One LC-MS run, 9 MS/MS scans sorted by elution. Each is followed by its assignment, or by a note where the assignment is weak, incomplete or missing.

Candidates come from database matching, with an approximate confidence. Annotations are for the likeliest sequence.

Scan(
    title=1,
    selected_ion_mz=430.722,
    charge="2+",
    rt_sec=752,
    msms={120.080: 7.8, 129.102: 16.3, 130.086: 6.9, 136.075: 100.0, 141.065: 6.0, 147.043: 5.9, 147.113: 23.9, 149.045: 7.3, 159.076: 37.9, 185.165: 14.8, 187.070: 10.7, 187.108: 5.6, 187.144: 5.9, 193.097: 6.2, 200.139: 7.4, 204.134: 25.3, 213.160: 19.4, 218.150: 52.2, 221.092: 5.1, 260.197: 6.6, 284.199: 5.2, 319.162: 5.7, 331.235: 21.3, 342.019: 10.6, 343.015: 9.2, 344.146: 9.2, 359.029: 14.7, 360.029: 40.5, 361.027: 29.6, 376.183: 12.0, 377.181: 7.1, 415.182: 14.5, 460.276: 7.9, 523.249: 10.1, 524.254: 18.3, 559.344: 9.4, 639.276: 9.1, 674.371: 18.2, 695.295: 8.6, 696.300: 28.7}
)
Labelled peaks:
mz,ion
147.113,y1
260.197,y2
331.235,y3
460.276,y4
559.344,y5
674.371,y6
187.070,b2
129.102,y1-H2O
130.086,y1-NH3
159.076,a2
344.146,internal N(deam)VE
415.182,internal AN(deam)VE
Candidate peptides: {"DAN(deam)VEAIK": "very strong"}
From protein: Heat shock protein 22 (HSP22, A0A096ZSN4) | Position in protein: 129-136

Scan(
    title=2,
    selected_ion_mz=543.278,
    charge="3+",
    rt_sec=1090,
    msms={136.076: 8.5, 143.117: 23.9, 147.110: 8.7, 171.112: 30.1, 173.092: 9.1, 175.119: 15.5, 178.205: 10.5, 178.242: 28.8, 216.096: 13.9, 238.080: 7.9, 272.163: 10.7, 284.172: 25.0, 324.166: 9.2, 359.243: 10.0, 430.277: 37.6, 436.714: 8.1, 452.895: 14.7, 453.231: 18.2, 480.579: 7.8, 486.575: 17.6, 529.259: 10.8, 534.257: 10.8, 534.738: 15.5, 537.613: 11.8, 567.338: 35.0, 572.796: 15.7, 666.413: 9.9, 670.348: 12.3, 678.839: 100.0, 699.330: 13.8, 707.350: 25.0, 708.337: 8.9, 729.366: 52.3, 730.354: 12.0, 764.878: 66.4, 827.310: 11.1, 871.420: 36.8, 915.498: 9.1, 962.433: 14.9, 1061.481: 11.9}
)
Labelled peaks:
mz,ion
175.119,y1
359.243,y3
430.277,y4
567.338,y5
284.172,y5^2
666.413,y6
572.796,y10^2
678.839,y12^2
452.895,y12^3
729.366,y13^2
486.575,y13^3
764.878,y14^2
171.112,b2
272.163,b3
962.433,b9
1061.481,b10
143.117,a2
173.092,internal AT
453.231,y12^3 isotope
Candidate peptides: {"VATPDQAQEVHAALR, carrying a sodium ion in place of a proton (+21.982 Da) at an undetermined site": "strong"}
From protein: Uncharacterized protein (I4F81_007602, A0ACC3C4H2) | Position in protein: 293-307

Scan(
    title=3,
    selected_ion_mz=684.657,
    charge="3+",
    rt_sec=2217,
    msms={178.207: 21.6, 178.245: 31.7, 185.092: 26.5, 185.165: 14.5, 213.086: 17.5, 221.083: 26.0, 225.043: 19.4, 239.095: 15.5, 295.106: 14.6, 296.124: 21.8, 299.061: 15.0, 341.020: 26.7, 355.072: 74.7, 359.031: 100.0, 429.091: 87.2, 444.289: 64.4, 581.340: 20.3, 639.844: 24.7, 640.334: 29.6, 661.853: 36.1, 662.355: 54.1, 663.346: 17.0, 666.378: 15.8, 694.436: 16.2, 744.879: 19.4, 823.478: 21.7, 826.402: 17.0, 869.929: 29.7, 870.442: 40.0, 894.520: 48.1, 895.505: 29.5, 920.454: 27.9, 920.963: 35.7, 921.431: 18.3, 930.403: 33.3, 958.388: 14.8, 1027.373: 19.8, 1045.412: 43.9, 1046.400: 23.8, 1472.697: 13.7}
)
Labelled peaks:
mz,ion
444.289,y4
694.436,y6
823.478,y7
894.520,y8
744.879,y14^2
869.929,y16^2
920.454,y17^2
213.086,b2
296.124,b3-H2O
1027.373,b10-H2O
185.092,a2
920.963,y17^2 isotope
Candidate peptides: {"DPTSYDGAESIAELHPSIK with a sodium ion in place of a proton (+21.982 Da) (unlocalised)": "strong"}

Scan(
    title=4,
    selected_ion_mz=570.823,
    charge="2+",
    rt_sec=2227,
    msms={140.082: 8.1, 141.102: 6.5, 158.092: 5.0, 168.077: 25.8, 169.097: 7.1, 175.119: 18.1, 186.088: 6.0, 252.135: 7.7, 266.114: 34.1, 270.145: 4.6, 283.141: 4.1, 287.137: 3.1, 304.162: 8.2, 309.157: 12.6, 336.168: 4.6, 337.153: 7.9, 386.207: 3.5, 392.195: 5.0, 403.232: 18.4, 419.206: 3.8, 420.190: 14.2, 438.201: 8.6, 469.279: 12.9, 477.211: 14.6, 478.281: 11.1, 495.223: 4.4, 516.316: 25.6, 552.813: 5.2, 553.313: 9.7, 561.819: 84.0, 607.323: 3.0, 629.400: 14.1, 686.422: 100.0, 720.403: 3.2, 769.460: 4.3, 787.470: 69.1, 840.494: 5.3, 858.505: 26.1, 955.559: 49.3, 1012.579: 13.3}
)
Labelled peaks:
mz,ion
175.119,y1
304.162,y2
403.232,y3
516.316,y4
629.400,y5
686.422,y6
787.470,y7
858.505,y8
955.559,y9
478.281,y9^2
1012.579,y10
186.088,b2
283.141,b3
287.137,y2-NH3
386.207,y3-NH3
769.460,y7-H2O
840.494,y8-H2O
469.279,y9-H2O^2
168.077,b2-H2O
266.114,b3-NH3
336.168,b4-H2O
337.153,b4-NH3
438.201,b5-NH3
495.223,b6-NH3
607.323,b7-H2O
720.403,b8-H2O
158.092,a2
561.819,parent-H2O^2
141.102,internal PA-CO
169.097,internal PA
252.135,internal PAT-H2O
270.145,internal PAT
Candidate peptides: {"QGPATGLIVER": "very strong"}

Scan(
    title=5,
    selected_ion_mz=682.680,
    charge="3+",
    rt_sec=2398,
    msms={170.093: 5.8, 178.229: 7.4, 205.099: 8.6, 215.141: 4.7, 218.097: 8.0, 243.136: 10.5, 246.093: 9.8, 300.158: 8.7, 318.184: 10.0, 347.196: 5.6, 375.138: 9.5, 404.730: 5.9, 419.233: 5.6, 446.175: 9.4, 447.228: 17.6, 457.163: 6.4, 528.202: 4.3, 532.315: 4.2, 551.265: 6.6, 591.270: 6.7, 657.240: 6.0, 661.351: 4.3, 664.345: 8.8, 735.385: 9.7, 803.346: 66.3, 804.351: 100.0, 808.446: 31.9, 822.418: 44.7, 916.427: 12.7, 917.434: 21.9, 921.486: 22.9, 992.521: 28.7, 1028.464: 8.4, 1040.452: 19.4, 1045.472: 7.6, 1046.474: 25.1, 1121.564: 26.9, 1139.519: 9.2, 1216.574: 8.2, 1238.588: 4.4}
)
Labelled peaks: nothing assigned
Candidate peptides: unidentified

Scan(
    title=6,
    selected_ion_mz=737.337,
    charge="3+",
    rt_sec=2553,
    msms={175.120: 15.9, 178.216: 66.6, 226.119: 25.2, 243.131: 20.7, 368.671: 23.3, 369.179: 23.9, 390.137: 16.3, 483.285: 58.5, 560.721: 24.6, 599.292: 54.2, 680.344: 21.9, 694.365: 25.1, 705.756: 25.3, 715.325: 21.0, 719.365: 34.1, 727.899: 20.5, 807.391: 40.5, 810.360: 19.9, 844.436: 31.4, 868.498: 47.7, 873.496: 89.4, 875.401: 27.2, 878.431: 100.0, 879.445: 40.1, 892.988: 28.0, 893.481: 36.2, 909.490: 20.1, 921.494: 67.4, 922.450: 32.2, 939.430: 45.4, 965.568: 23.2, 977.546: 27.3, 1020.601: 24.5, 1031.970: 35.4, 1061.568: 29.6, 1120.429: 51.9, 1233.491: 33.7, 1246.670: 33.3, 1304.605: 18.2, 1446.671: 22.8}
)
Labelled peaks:
mz,ion
175.120,y1
599.292,y5
807.391,y7
878.431,y8
939.430,y16^2
1031.970,y18^2
1120.429,b9
Candidate peptides: {"FGQEEETYNIVAAHGYFGR, carrying a sodium ion in place of a proton (+21.982 Da) at an undetermined site": "weak"}

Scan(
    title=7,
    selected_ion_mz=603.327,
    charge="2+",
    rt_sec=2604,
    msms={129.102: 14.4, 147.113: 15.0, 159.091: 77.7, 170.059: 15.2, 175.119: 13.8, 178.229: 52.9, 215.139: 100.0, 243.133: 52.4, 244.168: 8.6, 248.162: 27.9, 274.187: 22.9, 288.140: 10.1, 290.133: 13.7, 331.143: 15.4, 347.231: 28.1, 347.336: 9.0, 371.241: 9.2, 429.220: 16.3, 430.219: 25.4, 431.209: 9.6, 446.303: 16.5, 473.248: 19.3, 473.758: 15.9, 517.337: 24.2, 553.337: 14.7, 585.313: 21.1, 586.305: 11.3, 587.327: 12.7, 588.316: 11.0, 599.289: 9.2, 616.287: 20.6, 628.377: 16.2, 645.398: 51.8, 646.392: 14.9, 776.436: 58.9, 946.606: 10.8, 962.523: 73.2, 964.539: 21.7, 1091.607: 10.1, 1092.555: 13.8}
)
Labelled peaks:
mz,ion
147.113,y1
248.162,y2
347.231,y3
446.303,y4
517.337,y5
645.398,y6
776.436,y7
962.523,y8
243.133,b2
429.220,b3
129.102,y1-H2O
628.377,y6-NH3
473.248,y8-NH3^2
215.139,a2
331.143,internal MQA
159.091,imm. W
Candidate peptides: {"LEWMQAVVTK via the M+1 peak": "very strong"}
From protein: Uncharacterized protein (I4F81_006844, A0ACC3C2E3) | Position in protein: 34-43

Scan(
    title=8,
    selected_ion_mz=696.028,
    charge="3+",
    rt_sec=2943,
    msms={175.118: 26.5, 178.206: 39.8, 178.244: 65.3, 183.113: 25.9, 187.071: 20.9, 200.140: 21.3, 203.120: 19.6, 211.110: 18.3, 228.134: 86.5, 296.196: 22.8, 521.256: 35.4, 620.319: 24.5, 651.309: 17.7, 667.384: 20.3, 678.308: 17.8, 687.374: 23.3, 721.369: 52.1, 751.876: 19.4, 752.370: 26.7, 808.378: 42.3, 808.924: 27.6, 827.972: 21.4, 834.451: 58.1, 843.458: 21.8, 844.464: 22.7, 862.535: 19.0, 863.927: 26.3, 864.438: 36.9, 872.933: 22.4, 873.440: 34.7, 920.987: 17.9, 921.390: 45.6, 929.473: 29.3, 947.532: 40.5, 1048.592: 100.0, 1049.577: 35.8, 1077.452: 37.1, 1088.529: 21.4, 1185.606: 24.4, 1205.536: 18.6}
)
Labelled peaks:
mz,ion
175.118,y1
521.256,y5
620.319,y6
721.369,y7
834.451,y8
947.532,y9
1048.592,y10
751.876,y14^2
872.933,y16^2
929.473,y17^2
228.134,b2
863.927,y16-H2O^2
211.110,b2-NH3
200.140,a2
873.440,y16^2 isotope
Candidate peptides: {"LNIELSDDHTLLTVSGAMR via the M+1 peak": "very strong"}
From protein: Heat shock protein 22 (HSP22, A0A096ZSN4) | Position in protein: 72-90

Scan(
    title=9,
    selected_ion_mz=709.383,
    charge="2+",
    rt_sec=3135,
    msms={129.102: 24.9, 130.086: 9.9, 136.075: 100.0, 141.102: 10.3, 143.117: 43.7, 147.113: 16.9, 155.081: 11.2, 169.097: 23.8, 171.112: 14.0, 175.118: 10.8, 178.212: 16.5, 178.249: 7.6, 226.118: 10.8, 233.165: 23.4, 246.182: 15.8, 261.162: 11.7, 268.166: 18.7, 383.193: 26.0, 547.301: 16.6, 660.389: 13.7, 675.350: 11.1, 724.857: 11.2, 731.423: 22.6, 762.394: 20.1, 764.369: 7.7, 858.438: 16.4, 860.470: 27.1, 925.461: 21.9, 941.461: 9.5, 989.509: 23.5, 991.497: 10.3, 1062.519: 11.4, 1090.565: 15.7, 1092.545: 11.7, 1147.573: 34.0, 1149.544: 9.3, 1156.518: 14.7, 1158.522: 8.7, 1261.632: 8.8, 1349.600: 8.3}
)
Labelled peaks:
mz,ion
175.118,y1
547.301,y5
660.389,y6
731.423,y7
860.470,y8
989.509,y9
1090.565,y10
1147.573,y11
129.102,a2
Candidate peptides: {"GVLGTEEALAAVMR via the M+1 peak": "very strong"}

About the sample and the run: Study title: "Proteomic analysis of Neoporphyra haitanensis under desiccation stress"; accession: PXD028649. Sample from Pyropia haitanensis. Digestion: trypsin. The peptide ions were fragmented by HCD; the mass spectrometer was Orbitrap Fusion Lumos.